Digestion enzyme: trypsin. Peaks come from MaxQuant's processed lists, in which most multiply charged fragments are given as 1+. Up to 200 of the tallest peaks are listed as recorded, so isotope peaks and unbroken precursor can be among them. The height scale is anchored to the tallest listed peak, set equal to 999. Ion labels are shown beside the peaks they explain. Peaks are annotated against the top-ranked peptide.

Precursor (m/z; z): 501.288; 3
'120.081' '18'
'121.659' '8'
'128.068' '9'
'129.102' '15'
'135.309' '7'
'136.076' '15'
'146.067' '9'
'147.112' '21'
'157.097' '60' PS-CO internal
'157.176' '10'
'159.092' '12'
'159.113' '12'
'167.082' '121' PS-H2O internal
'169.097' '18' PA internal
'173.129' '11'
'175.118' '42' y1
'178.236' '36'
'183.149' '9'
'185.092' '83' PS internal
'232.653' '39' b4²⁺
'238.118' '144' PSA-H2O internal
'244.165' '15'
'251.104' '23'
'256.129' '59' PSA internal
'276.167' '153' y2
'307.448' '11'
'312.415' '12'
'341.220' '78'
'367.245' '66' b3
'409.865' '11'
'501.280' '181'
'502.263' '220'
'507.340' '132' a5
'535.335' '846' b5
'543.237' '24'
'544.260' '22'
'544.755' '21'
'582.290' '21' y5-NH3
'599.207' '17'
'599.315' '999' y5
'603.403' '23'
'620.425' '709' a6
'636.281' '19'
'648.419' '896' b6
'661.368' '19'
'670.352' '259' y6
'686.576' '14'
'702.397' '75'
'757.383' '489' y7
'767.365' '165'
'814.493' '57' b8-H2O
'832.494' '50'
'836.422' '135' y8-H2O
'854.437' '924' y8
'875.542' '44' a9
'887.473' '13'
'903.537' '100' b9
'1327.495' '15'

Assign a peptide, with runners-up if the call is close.
1. RPLPAIPSAPPETR 0.99

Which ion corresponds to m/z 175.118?
m/z 175.118 is labelled y1, which refers to the last residue (R), charge 1+.

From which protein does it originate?
E3 ubiquitin-protein ligase (LOC113494377, A0A7E5VJM2, Trichoplusia ni), residues 202 to 215.

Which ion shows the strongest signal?
The peak at m/z 599.315 belongs to y5, i.e. the last 5 residues (PPETR), charge 1+.